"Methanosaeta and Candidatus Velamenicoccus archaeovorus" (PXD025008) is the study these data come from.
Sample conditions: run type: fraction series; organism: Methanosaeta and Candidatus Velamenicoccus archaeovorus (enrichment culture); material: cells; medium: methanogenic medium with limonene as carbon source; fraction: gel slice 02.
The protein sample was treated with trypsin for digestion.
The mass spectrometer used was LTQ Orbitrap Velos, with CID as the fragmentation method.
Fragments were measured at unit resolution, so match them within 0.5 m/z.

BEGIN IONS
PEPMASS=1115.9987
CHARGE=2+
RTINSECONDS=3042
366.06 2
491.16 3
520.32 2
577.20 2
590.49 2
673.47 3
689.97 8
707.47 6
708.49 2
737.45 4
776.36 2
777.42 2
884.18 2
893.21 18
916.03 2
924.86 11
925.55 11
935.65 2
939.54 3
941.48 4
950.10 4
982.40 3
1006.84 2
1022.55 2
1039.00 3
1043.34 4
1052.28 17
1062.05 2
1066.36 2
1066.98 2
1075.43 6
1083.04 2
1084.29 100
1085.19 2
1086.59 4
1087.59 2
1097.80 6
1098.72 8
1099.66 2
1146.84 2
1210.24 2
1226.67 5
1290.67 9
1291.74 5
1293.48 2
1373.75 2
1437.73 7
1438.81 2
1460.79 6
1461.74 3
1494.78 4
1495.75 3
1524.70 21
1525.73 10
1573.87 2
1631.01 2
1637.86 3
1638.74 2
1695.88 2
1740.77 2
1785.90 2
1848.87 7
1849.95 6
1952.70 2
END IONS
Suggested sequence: GPNNPGGISFGFM(ox)SDM(ox)VQTSR
Chance of being right: 99%
Modifications: oxidation on M13 and oxidation on M16
Formula: C93H143N27O33S2
Calculated mass: 2229.9783 Da
Mass error: +2.0 ppm
Cleavages seen: 11 of 20
Neutral mass: 2229.983 Da
Residues whose order the peaks leave open: G1-P2, P5-G7, G11-F12, S14-D15, Q18-R21
Interpreted peaks: y13 at 1524.70; y17++ at 924.86; y13 13C at 1525.73; y11 at 1290.67; y12 at 1437.73; y17 at 1848.87; b8 at 707.47; y17 13C at 1849.95; y11 13C at 1291.74; b15 at 1494.78; y9 at 1086.59; y6 at 737.45; b10 at 941.48; y8 at 939.54; b15 13C at 1495.75; y19++ at 1039.00; y14 at 1637.86; b6-NH3 at 520.32; y12 13C at 1438.81; b7-NH3 at 577.20; b9-NH3 at 777.42; y9 13C at 1087.59; b8 13C at 708.49; y5 at 590.49; b17 at 1740.77; y14 13C at 1638.74